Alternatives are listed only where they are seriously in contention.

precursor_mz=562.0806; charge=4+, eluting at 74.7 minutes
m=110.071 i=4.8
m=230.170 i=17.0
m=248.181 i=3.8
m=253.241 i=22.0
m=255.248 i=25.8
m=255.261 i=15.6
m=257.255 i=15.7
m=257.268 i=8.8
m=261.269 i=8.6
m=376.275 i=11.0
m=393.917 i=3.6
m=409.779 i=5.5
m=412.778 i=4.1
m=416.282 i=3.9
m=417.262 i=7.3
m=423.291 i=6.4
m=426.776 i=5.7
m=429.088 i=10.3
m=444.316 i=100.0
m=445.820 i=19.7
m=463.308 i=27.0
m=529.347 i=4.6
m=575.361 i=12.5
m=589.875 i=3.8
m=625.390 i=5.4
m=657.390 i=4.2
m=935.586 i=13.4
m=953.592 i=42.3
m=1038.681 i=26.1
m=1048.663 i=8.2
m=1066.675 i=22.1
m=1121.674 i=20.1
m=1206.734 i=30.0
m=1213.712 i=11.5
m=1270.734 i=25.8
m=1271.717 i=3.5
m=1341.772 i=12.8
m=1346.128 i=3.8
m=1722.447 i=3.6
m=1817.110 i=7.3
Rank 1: (tmt)-K(tmt)HGATIM(ox)GAVGDAVSK(tmt) - confident, 99%
Elemental formula: C89[13C]12H172N23[15N]3O28S; Error: +2.9 ppm; Explained intensity: 44%
Ions assigned:
ion	m/z
immonium H	110.07
cleaved tag	230.17
y1	376.28
b4^2	426.78
y2	463.31
b5-H2O	935.59
b5	953.59
a6	1038.68
b6-H2O	1048.66
b6	1066.68
b8-CH4SO	1206.73
b7	1213.71
b8	1270.73
b9	1341.77

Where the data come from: Species: Cyprinodon variegatus. Experimental condition: run type: fraction series; material: liver; sex: male; TMT mix: 5 ethinyl estradiol 100 ng/L pools and 5 solvent control (DMSO) pools; time: 7 days exposure. Enzymatic digestion was performed using trypsin. Recorded on LTQ Orbitrap Elite.